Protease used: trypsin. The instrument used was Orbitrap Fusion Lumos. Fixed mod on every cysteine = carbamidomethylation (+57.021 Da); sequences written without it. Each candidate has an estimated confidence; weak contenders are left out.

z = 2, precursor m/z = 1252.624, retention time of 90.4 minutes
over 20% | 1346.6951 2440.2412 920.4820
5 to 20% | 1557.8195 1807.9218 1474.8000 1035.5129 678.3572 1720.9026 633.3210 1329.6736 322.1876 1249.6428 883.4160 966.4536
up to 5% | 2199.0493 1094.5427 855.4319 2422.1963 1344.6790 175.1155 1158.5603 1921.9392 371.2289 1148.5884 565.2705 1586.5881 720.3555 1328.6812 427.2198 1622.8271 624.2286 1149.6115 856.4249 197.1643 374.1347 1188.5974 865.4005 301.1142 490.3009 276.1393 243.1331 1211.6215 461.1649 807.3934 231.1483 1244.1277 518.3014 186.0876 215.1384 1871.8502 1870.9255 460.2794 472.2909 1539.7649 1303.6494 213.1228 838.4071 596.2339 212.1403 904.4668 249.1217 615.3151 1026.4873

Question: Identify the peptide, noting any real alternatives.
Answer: KIEFDSYM(ox)KPTLDLELNEFR (firm)

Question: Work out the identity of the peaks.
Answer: 1346.6951 [y11], 920.4820 [y7], 1557.8195 [y13-CH4SO], 1807.9218 [y15-CH4SO], 1474.8000 [y12], 1035.5129 [y8], 678.3572 [y5], 633.3210 [b5], 1329.6736 [y11-NH3], 322.1876 [y2], 1249.6428 [y10], 883.4160 [b7], 966.4536 [b8-CH4SO], 2199.0493 [y18-CH4SO], 175.1155 [y1], 1158.5603 [b9], 1921.9392 [b16-H2O], 371.2289 [b3], 1148.5884 [y9], 565.2705 [y4], 720.3555 [b6], 1328.6812 [y11-H2O], 427.2198 [internal PTLD], 1188.5974 [y19++], 865.4005 [b7-H2O], 490.3009 [a4], 276.1393 [internal M(ox)K], 243.1331 [internal IE], 807.3934 [y6], 1244.1277 [prec-NH3++], 518.3014 [b4], 215.1384 [internal TL], 615.3151 [b5-H2O]